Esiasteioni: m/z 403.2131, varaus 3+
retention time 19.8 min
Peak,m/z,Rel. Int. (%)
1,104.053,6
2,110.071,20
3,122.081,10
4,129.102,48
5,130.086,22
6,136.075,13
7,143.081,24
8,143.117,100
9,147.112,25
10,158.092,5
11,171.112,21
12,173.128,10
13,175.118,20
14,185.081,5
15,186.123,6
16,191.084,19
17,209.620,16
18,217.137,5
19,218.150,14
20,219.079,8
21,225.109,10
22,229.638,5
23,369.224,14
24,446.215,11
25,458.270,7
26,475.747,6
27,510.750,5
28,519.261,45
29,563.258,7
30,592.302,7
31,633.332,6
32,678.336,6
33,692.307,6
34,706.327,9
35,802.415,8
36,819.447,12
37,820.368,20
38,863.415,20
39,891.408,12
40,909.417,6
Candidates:
1. AVSMARPYNAK - very high
Elemental formula: C52H86N16O15S; Monoisotopic mass: 1206.6179 Da; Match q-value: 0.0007; Neutral mass: 1206.617 Da; Stretches of unproven order: A1-V2, A5-R6, P7-N9
Fragment ions: 147.112 -> y1; 218.150 -> y2; 592.302 -> y5; 819.447 -> y7; 475.747 -> y8(2+); 519.261 -> y9(2+); 171.112 -> b2; 129.102 -> y1-H2O; 130.086 -> y1-NH3; 802.415 -> y7-NH3; 510.750 -> y9-NH3(2+); 143.117 -> a2; 191.084 -> int. SM-CO; 219.079 -> int. SM; 446.215 -> int. SMAR; 104.053 -> imm M; 136.075 -> imm Y

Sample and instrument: Cleaved with trypsin. The peptides were measured on Q Exactive HF.